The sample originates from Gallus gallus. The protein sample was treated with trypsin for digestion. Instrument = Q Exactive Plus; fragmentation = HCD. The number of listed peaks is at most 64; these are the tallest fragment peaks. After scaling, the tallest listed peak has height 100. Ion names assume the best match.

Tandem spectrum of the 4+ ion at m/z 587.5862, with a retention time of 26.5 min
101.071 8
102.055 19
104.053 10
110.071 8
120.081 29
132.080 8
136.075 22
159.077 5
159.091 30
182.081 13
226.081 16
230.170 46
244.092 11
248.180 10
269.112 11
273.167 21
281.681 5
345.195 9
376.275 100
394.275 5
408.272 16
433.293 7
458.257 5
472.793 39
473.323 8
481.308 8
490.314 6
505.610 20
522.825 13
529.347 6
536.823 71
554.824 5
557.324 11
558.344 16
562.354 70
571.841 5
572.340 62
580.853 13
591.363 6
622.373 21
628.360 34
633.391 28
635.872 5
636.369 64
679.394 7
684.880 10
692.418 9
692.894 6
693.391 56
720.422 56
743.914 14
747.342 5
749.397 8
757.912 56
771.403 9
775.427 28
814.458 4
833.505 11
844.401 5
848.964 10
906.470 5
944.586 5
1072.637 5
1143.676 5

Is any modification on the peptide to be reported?
Yes, the peptide carries a TMT 6/10/11-plex tag on the N-terminus, a TMT 6/10/11-plex tag on K2 and a TMT 6/10/11-plex tag on K14.

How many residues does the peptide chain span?
Length: 14 residues.

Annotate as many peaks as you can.
376.275 (y1); 562.354 (y2); 281.681 (y2^2+); 633.391 (y3); 720.422 (y4); 833.505 (y5); 345.195 (b1); 408.272 (b3^2+); 944.586 (b4); 472.793 (b4^2+); 1072.637 (b5); 536.823 (b5^2+); 1143.676 (b6); 572.340 (b6^2+); 636.369 (b7^2+); 693.391 (b8^2+); 757.912 (b9^2+); 814.458 (b10^2+); 273.167 (y2-NH3^2+); 684.880 (b8-NH3^2+); 749.397 (b9-NH3^2+); 848.964 (b11-H2O^2+); 159.077 (internal-SA); 226.081 (internal-NE-H2O); 244.092 (internal-NE); 101.071 (immonium Q); 102.055 (immonium E); 159.091 (immonium W); 230.170 (intact tag)

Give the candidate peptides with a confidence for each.
(tmt)-DK(tmt)LEQAQNELSAWK(tmt)
Est. probability: 0.99

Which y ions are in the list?
y1, y2, y3, y4 and y5.

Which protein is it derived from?
Pre-mRNA-splicing regulator WTAP (WTAP, A0A8V0XHC1), residues 150 to 163.

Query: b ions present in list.
b1, b3, b4, b5, b6, b7, b8, b9 and b10.